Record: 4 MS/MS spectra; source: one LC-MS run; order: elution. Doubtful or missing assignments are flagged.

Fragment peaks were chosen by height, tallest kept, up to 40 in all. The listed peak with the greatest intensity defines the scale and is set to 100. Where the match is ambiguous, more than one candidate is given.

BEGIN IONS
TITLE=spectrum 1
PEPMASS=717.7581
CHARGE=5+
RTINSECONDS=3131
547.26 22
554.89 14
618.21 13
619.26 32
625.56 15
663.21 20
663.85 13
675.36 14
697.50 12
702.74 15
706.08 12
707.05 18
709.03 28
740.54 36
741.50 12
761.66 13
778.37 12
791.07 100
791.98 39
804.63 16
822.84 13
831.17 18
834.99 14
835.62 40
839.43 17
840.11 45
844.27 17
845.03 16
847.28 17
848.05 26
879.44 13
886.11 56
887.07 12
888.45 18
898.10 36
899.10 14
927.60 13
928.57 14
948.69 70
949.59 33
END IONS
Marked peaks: y12++ 740.54, y13++ or y20+++ 791.07, y7-H2O+ 879.44, y15++ 898.10, y16++ or y25+++ 948.69
Best hit: IVQTYHVNMAGTNPYTTITPQEIN(+0.98)GKWDHVR - about even; or IVQTYHVNMAGTNPYTTITPQ(+0.98)EINGKWDHVR - less likely

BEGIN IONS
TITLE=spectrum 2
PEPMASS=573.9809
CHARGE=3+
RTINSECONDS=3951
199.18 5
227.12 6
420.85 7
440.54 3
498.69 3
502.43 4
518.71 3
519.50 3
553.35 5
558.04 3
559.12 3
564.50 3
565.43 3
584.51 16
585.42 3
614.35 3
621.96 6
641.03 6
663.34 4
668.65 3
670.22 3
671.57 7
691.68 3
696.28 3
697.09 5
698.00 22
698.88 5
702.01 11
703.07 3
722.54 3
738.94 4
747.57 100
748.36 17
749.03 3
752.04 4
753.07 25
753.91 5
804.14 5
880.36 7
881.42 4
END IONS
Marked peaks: a2+ 199.18, b2+ 227.12, b7++ 420.85, y9++ 518.71, b5+ 553.35, y10++ 584.51, y11++ 641.03, y6+ 670.22, y12++ 698.00, y13++ 747.57, b13++ 752.04, y8+ 880.36, y8+ iso1 881.42
Best hit: LIVNLMRPLAYCDAK - almost certain

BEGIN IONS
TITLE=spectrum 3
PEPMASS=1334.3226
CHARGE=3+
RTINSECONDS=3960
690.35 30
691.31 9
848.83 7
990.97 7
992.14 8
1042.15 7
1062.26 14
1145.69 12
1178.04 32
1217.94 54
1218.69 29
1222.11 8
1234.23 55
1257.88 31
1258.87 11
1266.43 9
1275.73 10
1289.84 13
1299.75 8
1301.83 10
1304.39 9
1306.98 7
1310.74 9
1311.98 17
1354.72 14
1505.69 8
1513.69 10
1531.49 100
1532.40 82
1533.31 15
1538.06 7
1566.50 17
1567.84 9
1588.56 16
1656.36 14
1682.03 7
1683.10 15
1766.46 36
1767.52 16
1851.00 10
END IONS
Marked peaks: y6+ 690.35, y6+ iso1 691.31, y18++ 990.97, y32+++ 1145.69, y33+++ 1178.04, y23++ 1217.94, y35+++ 1234.23, y36+++ 1257.88, y24-H2O++ 1301.83, y24++ 1310.74, b29++ 1513.69, y28++ 1531.49, b15+ 1567.84, y29++ 1588.56, b32++ 1656.36, y33++ 1766.46
Best hit: TEAPAPASTIPQ(+0.98)ESWPGPTTPSPTSRPPWAVDPAFAER - less likely

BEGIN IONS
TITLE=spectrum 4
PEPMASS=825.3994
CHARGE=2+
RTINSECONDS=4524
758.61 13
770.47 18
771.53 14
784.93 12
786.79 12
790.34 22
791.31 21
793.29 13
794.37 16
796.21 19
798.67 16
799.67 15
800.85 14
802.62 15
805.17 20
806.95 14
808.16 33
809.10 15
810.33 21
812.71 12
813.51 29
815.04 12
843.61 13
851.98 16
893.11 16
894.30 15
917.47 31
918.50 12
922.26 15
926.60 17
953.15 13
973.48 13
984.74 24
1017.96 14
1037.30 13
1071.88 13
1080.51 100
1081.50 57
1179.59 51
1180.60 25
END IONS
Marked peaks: y6+ 770.47, y7+ 917.47, y7+ iso1 918.50, y8+ 1080.51, y8+ iso1 1081.50, y9+ 1179.59, y9+ iso1 1180.60
Best hit: AN(+0.98)GNLVYFEYIMSK - about even; or ANGN(+0.98)LVYFEYIMSK - less likely

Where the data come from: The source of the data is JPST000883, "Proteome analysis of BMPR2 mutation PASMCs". Sample species: Mus musculus. Experimental condition: material: pulmonary artery smooth muscle cells; treatment: hypoxia. Proteolytic enzyme: trypsin. The mass spectrometer was Orbitrap Fusion ETD. Expect fragment mass errors of up to 0.5 m/z.